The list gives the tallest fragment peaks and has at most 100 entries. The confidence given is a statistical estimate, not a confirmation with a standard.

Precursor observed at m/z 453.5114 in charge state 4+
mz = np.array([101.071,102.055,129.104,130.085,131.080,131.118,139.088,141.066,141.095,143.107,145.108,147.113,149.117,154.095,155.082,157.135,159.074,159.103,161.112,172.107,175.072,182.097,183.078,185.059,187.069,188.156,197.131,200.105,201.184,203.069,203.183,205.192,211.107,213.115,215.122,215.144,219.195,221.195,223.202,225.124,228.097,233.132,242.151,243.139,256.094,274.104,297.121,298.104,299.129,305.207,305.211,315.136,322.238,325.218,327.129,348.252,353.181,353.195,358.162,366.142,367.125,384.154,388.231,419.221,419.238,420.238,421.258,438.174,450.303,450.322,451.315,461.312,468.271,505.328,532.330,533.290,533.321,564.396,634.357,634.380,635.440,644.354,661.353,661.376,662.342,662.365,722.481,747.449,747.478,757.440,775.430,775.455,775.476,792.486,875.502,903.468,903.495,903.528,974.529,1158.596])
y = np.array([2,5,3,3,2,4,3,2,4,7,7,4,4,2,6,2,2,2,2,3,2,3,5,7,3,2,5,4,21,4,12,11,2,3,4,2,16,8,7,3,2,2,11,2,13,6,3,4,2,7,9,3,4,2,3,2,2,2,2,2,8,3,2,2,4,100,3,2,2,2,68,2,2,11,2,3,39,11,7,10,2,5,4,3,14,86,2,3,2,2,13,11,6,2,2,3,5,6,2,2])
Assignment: (itraq8)-DLELQADSAIK(itraq8)
P(correct): 0.99
Modified residues: an iTRAQ 8-plex tag on the N-terminus and an iTRAQ 8-plex tag on K11 | Monoisotopic mass: 1810.0298 Da | Precursor mass error: -7.3 ppm | Matched intensity: 55% | Cleavages seen: 10 of 10 | Source protein: Myosin heavy chain 11 (MYH11, A0ABI7XLU1) | Position in protein: 1635-1645 | Observed mass: 1810.016 Da | Order not shown by the fragments: none
Annotation: b1 420.238, b3 662.365, y1 451.315, b2 533.321, b4 775.455, y2 564.396, internal LQ 242.151, a2 505.328, a3 634.380, intact tag 305.211, internal ADS 274.104, b5 903.495, imm E 102.055, b3-H2O 644.354, internal AD 187.069, a4 747.449, y3 635.440, internal SA-H2O 141.066, imm Q 101.071, internal SA-CO 131.080, y4 722.481, b4-H2O 757.440, b6 974.529, b8-H2O 1158.596, internal SA 159.074

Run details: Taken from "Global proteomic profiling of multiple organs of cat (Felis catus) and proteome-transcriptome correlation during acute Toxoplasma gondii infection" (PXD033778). Source organism: Felis catus. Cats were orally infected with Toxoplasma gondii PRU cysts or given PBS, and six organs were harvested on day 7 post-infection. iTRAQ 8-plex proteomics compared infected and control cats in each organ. Recorded for this sample: time: 7 days post-infection. Protein digestion was performed with trypsin. Which instrument? TripleTOF 5600.